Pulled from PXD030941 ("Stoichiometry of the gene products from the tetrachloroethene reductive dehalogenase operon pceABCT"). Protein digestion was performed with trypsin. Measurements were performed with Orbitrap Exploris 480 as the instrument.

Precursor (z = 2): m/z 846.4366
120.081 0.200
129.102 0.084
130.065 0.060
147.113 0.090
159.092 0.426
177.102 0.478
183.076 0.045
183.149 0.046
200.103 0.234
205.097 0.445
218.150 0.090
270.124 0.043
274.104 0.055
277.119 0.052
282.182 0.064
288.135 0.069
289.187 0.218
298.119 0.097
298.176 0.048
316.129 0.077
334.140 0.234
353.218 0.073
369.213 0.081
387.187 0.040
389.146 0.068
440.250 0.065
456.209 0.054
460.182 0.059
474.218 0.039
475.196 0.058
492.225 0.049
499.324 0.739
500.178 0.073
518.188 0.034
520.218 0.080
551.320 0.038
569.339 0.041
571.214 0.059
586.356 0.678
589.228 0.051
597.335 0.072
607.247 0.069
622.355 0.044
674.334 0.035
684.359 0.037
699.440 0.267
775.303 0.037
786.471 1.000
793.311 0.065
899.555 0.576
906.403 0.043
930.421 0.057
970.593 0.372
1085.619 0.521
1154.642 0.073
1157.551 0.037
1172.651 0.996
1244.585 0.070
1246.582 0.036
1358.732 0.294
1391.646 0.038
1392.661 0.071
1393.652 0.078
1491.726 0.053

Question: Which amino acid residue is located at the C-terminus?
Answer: K = lysine.

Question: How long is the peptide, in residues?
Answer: A total of 16 residues.

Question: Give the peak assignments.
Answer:
ion	m/z
y1	147.113
y2	218.150
y3	289.187
y5	499.324
y6	586.356
y7	699.440
y8	786.471
y9	899.555
y10	970.593
y11	1085.619
y12	1172.651
y13	1358.732
b2	205.097
b3	334.140
b4	520.218
b5	607.247
b7	793.311
b8	906.403
y1-H2O	129.102
y12-H2O	1154.642
b3-H2O	316.129
b7-H2O	775.303
a2	177.102
a4	492.225
internal-SDA	274.104
internal-FE	277.119
internal-PIA	282.182
internal-ISP	298.176
internal-PIAA	353.218
internal-SPIA	369.213
internal-SDAL	387.187
internal-WSD	389.146
internal-WSDA	460.182
internal-EWSD	518.188
imm(F)	120.081
imm(W)	159.092

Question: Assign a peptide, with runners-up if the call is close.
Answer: GFEWSDALSISPIAAK [very high]